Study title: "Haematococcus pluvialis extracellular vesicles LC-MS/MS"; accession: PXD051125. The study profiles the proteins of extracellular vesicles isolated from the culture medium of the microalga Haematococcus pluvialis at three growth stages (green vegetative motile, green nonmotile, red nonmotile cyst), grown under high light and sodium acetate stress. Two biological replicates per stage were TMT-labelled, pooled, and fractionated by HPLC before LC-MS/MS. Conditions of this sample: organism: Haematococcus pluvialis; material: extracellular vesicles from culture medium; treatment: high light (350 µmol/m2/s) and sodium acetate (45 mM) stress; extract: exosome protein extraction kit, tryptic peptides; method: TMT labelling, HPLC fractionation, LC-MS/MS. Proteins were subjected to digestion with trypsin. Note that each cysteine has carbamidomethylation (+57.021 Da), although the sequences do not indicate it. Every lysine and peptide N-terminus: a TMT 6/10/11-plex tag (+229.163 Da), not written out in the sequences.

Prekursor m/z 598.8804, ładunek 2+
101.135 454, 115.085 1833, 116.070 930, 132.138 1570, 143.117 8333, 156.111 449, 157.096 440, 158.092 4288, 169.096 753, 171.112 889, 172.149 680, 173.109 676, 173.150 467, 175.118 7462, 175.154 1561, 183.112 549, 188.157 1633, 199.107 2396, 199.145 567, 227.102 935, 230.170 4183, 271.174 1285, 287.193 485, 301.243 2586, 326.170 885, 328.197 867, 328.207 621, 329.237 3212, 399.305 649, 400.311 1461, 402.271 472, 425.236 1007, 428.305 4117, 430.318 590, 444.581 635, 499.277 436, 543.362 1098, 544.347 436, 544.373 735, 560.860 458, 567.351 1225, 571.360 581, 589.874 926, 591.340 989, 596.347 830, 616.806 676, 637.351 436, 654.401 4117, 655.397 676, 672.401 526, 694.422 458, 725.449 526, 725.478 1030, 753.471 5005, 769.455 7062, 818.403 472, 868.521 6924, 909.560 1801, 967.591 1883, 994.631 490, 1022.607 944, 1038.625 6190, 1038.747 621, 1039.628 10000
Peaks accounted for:
143.117	int. GL-CO
157.096	int. VG
158.092	y1-NH3
171.112	int. GL
175.118	y1
199.107	int. PE-CO
199.145	int. VV
227.102	int. PE
230.170	cleaved tag
271.174	y2-NH3
301.243	a1
326.170	int. VPE
328.197	y3-NH3
329.237	b1
400.311	a2
425.236	int. VPEV
428.305	b2
543.362	y5
589.874	parent-H2O++
654.401	b4
672.401	y6
725.478	a5
753.471	b5
769.455	y7
868.521	y8
909.560	b7
Peptide candidates:
  VVPEVVGLR (99%)
Formula: C52[13C]4H98N13[15N]O14 | Monoisotopic mass: 1195.7491 Da | Error: -2.4 ppm | Matched intensity: 62% | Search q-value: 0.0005 | Source protein: Kinesin-like protein (HaLaN_11283, A0A699Z0T3)